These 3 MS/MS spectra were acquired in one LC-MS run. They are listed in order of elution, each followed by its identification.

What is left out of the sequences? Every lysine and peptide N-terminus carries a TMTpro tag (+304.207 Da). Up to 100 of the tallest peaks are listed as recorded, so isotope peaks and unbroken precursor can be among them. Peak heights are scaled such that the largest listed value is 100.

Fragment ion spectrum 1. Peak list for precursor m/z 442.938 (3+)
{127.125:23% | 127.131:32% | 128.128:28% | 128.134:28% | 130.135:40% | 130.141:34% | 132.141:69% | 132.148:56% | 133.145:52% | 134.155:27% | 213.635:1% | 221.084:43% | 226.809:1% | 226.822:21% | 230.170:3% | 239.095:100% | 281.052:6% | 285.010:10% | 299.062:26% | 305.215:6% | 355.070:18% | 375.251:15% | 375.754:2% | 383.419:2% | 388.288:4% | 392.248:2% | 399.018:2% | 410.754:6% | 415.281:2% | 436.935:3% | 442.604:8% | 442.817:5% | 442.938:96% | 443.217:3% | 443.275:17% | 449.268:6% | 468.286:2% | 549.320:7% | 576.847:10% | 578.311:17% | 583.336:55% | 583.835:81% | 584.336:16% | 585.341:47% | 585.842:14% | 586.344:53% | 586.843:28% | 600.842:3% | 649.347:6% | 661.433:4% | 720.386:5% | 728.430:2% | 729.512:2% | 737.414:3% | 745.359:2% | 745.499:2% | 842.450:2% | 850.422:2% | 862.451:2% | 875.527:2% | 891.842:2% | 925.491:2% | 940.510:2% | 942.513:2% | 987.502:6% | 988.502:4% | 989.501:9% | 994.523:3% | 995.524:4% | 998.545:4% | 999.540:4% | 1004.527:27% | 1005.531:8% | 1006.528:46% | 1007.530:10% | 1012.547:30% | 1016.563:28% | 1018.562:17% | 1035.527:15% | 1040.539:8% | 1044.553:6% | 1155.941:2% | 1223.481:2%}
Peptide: SGEAAKR - probable, 90%
Ions assigned:
ion	m/z
tag reporter	127.125
tag reporter	127.131
tag reporter	128.128
tag reporter	128.134
tag reporter	130.135
tag reporter	130.141
tag reporter	132.141
tag reporter	132.148
tag reporter	133.145
tag reporter	134.155
tag ion	305.215
y4 2+	375.251
y4 2+ iso1	375.754
b1	392.248
p-H2O 3+	436.935
p 3+	442.938
p 3+ iso1	443.275
b2	449.268
y6 2+	468.286
b6 2+	576.847
b3	578.311
b4	649.347
y3-NH3	661.433
b5	720.386

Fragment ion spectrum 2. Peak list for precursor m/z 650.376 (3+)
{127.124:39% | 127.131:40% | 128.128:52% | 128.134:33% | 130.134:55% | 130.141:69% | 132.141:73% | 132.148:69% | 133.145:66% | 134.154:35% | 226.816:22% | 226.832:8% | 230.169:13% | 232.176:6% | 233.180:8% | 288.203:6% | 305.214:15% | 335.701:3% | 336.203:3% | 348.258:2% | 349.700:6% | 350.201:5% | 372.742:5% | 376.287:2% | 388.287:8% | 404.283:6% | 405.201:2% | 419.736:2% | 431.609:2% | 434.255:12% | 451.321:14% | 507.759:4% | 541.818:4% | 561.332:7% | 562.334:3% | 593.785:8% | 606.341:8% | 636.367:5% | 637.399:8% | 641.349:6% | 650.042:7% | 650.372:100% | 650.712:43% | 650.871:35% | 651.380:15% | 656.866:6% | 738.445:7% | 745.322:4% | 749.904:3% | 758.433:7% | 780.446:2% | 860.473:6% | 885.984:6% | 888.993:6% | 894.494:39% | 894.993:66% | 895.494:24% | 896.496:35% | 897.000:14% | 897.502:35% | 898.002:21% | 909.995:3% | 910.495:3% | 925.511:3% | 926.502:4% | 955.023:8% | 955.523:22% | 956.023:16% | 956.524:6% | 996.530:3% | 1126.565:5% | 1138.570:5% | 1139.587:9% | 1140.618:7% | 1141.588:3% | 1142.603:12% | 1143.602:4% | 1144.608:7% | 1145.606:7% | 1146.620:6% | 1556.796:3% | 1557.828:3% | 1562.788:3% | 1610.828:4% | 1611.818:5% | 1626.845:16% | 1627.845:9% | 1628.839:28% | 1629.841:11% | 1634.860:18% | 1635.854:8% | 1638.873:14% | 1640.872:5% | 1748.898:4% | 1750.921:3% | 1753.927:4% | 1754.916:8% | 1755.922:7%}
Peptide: ESKEETWK - probable, 90%
Ions assigned:
ion	m/z
tag reporter	127.124
tag reporter	127.131
tag reporter	128.128
tag reporter	128.134
tag reporter	130.134
tag reporter	130.141
tag reporter	132.141
tag reporter	132.148
tag reporter	133.145
tag reporter	134.154
tag ion	305.214
b1	434.255
y1	451.321
b4 2+	541.818
b5 2+	606.341
y2	637.399
p 3+	650.372
p 3+ iso1	650.712
b6 2+	656.866
y3	738.445
b7 2+	749.904
y7 2+	758.433
y5	996.530

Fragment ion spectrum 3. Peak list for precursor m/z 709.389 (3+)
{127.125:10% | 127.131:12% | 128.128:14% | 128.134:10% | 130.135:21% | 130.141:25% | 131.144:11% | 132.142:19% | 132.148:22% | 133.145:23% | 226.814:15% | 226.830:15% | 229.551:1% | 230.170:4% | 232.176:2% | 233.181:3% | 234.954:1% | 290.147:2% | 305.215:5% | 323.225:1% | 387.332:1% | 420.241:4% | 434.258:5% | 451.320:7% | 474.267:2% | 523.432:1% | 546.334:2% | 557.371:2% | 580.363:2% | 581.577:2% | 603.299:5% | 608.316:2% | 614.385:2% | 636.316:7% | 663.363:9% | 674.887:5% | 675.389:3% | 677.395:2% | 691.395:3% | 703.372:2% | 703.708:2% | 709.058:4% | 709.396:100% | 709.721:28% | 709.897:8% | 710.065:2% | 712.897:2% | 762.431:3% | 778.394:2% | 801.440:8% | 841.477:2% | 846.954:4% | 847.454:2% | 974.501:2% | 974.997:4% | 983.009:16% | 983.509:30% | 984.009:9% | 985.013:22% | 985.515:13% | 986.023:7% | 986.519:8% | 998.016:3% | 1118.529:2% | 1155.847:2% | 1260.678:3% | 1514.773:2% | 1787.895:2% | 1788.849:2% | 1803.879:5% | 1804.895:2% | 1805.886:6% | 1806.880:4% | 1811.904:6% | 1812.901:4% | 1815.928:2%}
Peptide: ESAADKDVVWNGAR - probable, 90%
Ions assigned:
ion	m/z
tag reporter	127.125
tag reporter	127.131
tag reporter	128.128
tag reporter	128.134
tag reporter	130.135
tag reporter	130.141
tag reporter	131.144
tag reporter	132.142
tag reporter	132.148
tag reporter	133.145
tag ion	305.215
b1	434.258
y5	603.299
b4	663.363
y9 2+	674.887
y9 2+ iso1	675.389
b8 2+	712.897
b9 2+	762.431
b5	778.394
y7	801.440
y13 2+	846.954
y13 2+ iso1	847.454

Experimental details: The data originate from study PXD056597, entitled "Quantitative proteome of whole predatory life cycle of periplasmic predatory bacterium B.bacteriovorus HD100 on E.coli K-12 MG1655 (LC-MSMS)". The sample was obtained from Bdellovibrio bacteriovorus HD100. Protein digestion was performed with trypsin. Acquired on Orbitrap Fusion Lumos.